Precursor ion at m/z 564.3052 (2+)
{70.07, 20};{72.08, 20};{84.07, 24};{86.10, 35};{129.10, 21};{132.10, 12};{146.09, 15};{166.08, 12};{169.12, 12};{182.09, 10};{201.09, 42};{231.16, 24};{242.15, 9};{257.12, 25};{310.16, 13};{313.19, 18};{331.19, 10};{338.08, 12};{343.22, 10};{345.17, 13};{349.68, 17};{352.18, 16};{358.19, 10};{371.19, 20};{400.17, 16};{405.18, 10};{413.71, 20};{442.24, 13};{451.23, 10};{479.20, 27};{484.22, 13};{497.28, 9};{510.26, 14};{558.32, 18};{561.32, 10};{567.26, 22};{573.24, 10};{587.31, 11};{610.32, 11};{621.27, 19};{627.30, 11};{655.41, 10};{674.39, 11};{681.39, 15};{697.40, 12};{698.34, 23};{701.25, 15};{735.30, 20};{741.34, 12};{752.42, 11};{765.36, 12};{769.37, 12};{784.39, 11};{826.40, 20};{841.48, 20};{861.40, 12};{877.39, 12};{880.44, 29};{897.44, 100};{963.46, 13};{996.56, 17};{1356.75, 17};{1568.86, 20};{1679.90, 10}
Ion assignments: 558.32: y5 | 201.09: b2 +AE | 442.24: b4 +LQ | 698.34: b6 +QQ | 826.40: b7 +Q | 897.44: b8 +A | 371.19: int ELQ | 72.08: imm V | 86.10: imm L/I
Potential peptides: {"AELQQQQAVL": 0.99}
Mods: none; Formula: C48H82N14O17; Backbone bonds with an ion: 6 of 9; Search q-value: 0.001

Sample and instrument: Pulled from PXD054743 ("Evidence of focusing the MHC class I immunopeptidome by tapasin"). Species sampled: Homo sapiens. Recorded for this sample: strain: LCL 721.220; material: B-lymphoblast cell line; genotype: HLA-B*44:05 W147A mutant with tapasin; extract: MHC class I immunoaffinity purified peptides, acid eluted; fraction: 1. The peptides were not produced by a protease digestion step. Recorded on TripleTOF 5600.